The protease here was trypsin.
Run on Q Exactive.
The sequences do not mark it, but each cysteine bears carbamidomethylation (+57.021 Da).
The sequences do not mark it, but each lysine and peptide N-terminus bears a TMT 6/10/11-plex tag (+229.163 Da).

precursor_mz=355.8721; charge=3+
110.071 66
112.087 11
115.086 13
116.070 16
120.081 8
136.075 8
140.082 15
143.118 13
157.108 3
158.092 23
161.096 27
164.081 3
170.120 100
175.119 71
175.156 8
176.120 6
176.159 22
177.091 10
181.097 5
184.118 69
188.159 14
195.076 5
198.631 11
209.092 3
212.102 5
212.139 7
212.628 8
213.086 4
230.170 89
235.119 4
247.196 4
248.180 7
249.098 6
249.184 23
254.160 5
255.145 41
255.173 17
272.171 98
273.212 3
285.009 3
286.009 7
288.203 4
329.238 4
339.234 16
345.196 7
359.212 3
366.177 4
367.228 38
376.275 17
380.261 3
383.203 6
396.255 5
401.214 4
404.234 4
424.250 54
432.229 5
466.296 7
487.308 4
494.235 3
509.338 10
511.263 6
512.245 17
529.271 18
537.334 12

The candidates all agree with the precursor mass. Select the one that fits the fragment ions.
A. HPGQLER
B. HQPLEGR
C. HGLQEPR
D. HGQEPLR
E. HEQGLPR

The answer is C.

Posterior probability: 99%
Matched peaks:
- 175.119: y(1)
- 272.171: y(2)
- 401.214: y(3)
- 529.271: y(4)
- 367.228: b(1)
- 184.118: b(1) 2+
- 424.250: b(2)
- 212.628: b(2) 2+
- 537.334: b(3)
- 157.108: y(1)-H2O
- 158.092: y(1)-NH3
- 254.160: y(2)-H2O
- 255.145: y(2)-NH3
- 383.203: y(3)-H2O
- 511.263: y(4)-H2O
- 512.245: y(4)-NH3
- 339.234: a(1)
- 396.255: a(2)
- 509.338: a(3)
- 110.071: immonium H
- 112.087: immonium R-NH3
- 230.170: intact tag
- 176.120: y(1) isotope